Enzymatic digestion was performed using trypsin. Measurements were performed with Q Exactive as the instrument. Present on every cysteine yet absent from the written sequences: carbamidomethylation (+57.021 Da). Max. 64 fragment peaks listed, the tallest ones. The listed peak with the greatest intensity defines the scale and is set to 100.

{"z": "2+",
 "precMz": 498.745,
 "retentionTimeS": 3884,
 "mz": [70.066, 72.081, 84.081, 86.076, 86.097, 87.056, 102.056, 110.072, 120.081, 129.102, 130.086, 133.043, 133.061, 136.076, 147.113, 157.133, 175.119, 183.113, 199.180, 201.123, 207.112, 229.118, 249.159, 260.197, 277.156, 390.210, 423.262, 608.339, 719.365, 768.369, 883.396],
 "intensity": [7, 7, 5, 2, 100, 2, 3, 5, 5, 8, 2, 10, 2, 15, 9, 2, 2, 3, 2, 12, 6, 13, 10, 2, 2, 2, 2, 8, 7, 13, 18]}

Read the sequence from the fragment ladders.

The neutral mass calculated from the precursor m/z 498.745 and charge 2+ is 995.475 Da.

y series (read from the C-terminus; start 19.018, water plus a proton):
y1 147.113: +128.095 = K
y2 260.197: +113.084 = L/I
y3 423.262: +163.065 = Y
y? 608.339: +185.077 = tentatively A + N, or G + Q, order unknown
y? 768.369: +160.030 = C(+57.02)
y? 883.396: +115.027 = D
MH+ minus the last y ion: 113.09 = L/I

From these steps alone: LDC{185.077}YLK. Each L may be isoleucine.

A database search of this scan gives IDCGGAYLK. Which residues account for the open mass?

GGA weighs 185.080, for the gap of 185.077.
Peptide mass: 995.475 Da (calculated).

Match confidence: very likely
Other possibilities: IDCGGAYIK, long shot
Fragment assignments (top candidate): 147.113 y1, 260.197 y2, 423.262 y3, 608.339 y6, 768.369 y7, 883.396 y8, 229.118 b2, 129.102 y1-H2O, 130.086 y1-NH3, 201.123 a2, 249.159 internal YL-CO, 277.156 internal YL, 84.081 K-NH3 immonium, 86.097 L/I immonium, 133.043 C(cam) immonium, 136.076 Y immonium